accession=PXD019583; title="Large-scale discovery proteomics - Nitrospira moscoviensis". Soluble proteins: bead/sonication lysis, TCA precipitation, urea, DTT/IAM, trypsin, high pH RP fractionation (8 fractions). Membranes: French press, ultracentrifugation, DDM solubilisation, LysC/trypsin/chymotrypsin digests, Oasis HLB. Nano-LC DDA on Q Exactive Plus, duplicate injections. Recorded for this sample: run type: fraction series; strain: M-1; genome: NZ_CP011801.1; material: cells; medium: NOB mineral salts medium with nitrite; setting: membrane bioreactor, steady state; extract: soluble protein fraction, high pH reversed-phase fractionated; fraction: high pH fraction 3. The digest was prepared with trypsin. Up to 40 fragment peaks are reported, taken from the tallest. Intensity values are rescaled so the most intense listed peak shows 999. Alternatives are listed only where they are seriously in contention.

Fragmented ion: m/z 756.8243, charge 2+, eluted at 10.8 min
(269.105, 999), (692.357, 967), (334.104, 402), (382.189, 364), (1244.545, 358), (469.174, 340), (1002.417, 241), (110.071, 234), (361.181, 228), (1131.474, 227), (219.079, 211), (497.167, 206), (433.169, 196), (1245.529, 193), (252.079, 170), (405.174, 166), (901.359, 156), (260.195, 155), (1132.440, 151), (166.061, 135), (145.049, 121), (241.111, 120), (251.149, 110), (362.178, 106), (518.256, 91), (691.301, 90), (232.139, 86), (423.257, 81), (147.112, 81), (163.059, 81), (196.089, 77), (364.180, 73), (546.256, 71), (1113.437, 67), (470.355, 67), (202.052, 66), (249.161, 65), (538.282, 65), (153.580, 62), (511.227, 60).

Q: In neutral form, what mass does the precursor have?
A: The m/z less the proton mass (1.00728), all multiplied by 2, is 1511.634 Da.

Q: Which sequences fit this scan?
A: MHLETGGSSHDEGR (prob. 0.99)

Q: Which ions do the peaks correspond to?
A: b2 = 269.105, b3 = 382.189, y12 = 1244.545, y10 = 1002.417, immonium H = 110.071, y3 = 361.181, a2 = 241.111, int. HL = 251.149, y13²⁺ = 691.301, y2 = 232.139, b3-H2O = 364.180, b4 = 511.227

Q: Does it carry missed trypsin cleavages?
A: No, none.

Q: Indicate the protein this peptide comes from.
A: Uncharacterized protein (NITMOv2_1768, A0A0K2GB67), residues 83 to 96.